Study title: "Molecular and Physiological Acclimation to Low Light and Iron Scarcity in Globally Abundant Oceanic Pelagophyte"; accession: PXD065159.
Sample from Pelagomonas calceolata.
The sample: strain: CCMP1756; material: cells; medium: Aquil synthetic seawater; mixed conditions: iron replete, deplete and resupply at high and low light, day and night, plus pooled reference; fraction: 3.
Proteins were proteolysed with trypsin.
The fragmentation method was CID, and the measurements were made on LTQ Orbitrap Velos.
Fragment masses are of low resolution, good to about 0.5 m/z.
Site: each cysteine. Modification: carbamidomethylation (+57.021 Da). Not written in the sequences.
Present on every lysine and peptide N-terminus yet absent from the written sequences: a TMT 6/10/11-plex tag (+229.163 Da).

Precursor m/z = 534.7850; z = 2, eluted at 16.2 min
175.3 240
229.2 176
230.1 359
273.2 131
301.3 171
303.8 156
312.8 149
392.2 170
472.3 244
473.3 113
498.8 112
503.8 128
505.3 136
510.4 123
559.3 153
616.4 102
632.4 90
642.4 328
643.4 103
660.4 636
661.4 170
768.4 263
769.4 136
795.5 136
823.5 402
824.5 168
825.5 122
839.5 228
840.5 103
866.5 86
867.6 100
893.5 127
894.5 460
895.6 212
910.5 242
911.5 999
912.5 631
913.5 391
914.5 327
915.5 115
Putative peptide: AGNSTYAR
ID confidence: secure
Close rivals: none
Molecular formula: C42[13C]4H74N13[15N]O15
Theoretical neutral mass: 1067.5563 Da
Precursor error: -0.8 ppm
Stretches of unproven order: G2-N3
Ion assignments:
175.3 240 y_1+
229.2 176 y_2-NH3+
230.1 359 unassigned
273.2 131 unassigned
301.3 171 b_1+
303.8 156 unassigned
312.8 149 unassigned
392.2 170 y_3-NH3+
472.3 244 b_3+
473.3 113 unassigned
498.8 112 unassigned
503.8 128 unassigned
505.3 136 unassigned
510.4 123 y_4+
559.3 153 b_4+
616.4 102 unassigned
632.4 90 a_5+
642.4 328 b_5-H2O+
643.4 103 unassigned
660.4 636 b_5+
661.4 170 b_5+ isotope
768.4 263 y_7+
769.4 136 y_7+ isotope
795.5 136 a_6+
823.5 402 b_6+
824.5 168 b_6+ isotope
825.5 122 unassigned
839.5 228 unassigned
840.5 103 unassigned
866.5 86 a_7+
867.6 100 unassigned
893.5 127 unassigned
894.5 460 b_7+
895.6 212 b_7+ isotope
910.5 242 unassigned
911.5 999 unassigned
912.5 631 unassigned
913.5 391 unassigned
914.5 327 unassigned
915.5 115 unassigned